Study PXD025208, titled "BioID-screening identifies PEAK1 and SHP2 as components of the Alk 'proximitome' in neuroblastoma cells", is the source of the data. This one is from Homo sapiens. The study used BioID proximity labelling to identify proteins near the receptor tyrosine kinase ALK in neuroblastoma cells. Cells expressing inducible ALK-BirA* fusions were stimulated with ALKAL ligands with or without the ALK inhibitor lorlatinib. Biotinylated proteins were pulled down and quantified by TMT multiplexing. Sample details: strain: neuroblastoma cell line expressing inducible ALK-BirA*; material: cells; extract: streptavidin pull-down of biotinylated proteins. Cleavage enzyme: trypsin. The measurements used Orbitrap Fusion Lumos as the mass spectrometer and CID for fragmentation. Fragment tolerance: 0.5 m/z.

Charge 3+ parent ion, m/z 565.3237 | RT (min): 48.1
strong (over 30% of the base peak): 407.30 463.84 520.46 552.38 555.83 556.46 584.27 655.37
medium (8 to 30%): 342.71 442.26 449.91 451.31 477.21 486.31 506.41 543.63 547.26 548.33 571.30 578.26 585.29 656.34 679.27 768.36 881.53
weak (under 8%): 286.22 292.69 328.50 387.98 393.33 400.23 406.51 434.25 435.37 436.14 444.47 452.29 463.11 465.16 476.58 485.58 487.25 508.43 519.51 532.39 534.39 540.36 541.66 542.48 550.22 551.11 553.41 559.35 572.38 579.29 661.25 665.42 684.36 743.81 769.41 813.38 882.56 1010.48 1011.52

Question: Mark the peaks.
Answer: 400.23: y3 | 584.27: y5 | 292.69: y5^2 | 655.37: y6 | 768.36: y7 | 881.53: y8 | 1010.48: y9 | 434.25: b1 | 571.30: b2 | 684.36: b3 | 342.71: b3^2 | 813.38: b4 | 407.30: b4^2 | 463.84: b5^2 | 520.46: b6^2 | 555.83: b7^2 | 547.26: b7-H2O^2 or b7-NH3^2 | 435.37: b1 13C | 572.38: b2 13C | 585.29: y5 13C | 656.34: y6 13C | 769.41: y7 13C | 882.56: y8 13C | 1011.52: y9 13C

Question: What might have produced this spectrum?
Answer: (+304.21)-EHIEIIAPSPQR
Chance of being right: 0.99

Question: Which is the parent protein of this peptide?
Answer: Eukaryotic translation initiation factor 2-alpha kinase 3 (EIF2AK3, Q9NZJ5), residues 707 to 718.